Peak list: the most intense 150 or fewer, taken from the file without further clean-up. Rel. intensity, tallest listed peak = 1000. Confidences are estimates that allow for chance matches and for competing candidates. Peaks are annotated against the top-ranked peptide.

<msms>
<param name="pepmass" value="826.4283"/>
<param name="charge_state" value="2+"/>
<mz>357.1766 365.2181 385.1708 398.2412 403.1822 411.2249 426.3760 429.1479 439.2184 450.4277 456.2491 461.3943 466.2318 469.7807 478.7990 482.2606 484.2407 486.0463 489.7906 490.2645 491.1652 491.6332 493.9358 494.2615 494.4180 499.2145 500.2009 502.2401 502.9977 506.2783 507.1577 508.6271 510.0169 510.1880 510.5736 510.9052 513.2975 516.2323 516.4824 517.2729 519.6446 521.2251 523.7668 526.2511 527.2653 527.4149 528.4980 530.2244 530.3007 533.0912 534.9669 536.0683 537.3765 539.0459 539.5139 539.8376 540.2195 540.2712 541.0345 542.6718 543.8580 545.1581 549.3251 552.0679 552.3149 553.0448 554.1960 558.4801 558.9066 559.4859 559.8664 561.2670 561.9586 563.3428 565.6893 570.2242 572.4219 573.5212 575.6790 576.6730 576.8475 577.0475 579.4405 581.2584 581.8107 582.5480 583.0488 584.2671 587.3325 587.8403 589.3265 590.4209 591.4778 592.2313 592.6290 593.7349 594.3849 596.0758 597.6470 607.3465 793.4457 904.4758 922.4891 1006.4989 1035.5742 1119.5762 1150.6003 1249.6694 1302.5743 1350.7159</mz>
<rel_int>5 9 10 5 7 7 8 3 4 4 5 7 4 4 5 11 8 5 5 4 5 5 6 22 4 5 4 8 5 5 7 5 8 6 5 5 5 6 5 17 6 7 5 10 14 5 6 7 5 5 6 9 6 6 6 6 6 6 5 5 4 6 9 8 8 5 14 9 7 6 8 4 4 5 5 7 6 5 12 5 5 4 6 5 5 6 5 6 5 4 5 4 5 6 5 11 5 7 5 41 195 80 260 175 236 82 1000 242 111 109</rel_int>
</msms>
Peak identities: y3 (365.2181), b4-H2O (385.1708), b4 (403.1822), b5-H2O (484.2407), y4 (494.2615), y5 (607.3465), y7 (793.4457), y8-H2O (904.4758), y8 (922.4891), y9 (1035.5742), y10 (1150.6003), y11 (1249.6694), y12 (1350.7159)
Best hit: VSDTVDIESVLEAFK
ID confidence: 99%
Modified residues: none | Theoretical neutral mass: 1650.8352 Da | Error: +4.1 ppm | Explained intensity: 70% | Backbone bonds with an ion: 9 of 14 | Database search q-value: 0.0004 | Protein: Ferredoxin/flavodoxin oxidoreductase,gamma subunit (CD630_01180, Q18CK6) | Protein positions: 140-154 | Measured neutral mass: 1650.842 Da | Residues the ladder does not order: V1-D3, S9-V10, A13-K15

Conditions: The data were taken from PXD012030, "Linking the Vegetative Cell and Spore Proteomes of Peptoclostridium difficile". Organism of origin: Clostridioides difficile 630. Bead-beating lysis, reduction/alkylation, Lys-C/trypsin digestion, C18 desalting, ZIC-HILIC fractionation into 10 fractions; nanoLC C18 (120 min gradient) on Apex Ultra 7 T FT-ICR, data-dependent MS/MS; 15N metabolic labelling of vegetative cells. Recorded for this sample: strain: 630; method: 15N metabolic labelling; ZIC-HILIC fractionation; nanoLC FT-ICR MS/MS. Proteins were digested with trypsin.